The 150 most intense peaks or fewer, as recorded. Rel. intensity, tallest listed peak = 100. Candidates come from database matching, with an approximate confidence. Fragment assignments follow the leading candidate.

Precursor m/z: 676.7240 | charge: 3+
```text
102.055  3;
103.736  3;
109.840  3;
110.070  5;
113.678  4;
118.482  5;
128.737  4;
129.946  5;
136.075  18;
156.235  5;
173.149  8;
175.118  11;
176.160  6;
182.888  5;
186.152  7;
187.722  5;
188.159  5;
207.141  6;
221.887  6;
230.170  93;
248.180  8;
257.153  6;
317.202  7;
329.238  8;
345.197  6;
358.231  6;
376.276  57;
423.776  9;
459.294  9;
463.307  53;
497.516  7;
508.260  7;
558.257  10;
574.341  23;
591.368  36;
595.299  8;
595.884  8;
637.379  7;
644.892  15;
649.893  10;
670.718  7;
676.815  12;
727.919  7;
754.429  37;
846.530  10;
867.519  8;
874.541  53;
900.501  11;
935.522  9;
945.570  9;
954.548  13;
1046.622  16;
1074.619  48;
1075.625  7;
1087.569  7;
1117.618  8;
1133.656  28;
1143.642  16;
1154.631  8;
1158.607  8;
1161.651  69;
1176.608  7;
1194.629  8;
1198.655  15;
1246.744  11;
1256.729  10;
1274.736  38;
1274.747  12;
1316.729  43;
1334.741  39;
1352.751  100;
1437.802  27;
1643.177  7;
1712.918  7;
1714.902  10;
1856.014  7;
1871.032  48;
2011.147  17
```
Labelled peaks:
376.276 → y1
463.307 → y2
591.368 → y3
754.429 → y4
867.519 → y5
954.548 → y6
1154.631 → y8
317.202 → b1
874.541 → b4
945.570 → b5
1074.619 → b6
1161.651 → b7
1274.736 → b8
1437.802 → b9
574.341 → y3-NH3
1143.642 → b7-H2O
1256.729 → b8-H2O
1046.622 → a6
1133.656 → a7
1246.744 → a8
670.718 → precursor-H2O^3+
102.055 → immonium E
136.075 → immonium Y
230.170 → whole tag
1075.625 → b6 iso1
Suggested sequence: [+229.1629]-SK[+229.1629]AEAESLYQSK[+229.1629] - 0.99
Mods: a TMT 6/10/11-plex tag on the N-terminus, a TMT 6/10/11-plex tag on K2 and a TMT 6/10/11-plex tag on K12; Calculated mass: 2027.1508 Da; Intensity explained: 53%; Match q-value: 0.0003; Taxon: Homo sapiens; Observed mass: 2027.150 Da; Residues the ladder does not order: K2-E4

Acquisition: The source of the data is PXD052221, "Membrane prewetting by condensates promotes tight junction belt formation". Taxon: Canis lupus familiaris. Recorded for this sample: strain: MDCK-II. The proteins had been digested by trypsin. Instrument used: Orbitrap Fusion Lumos.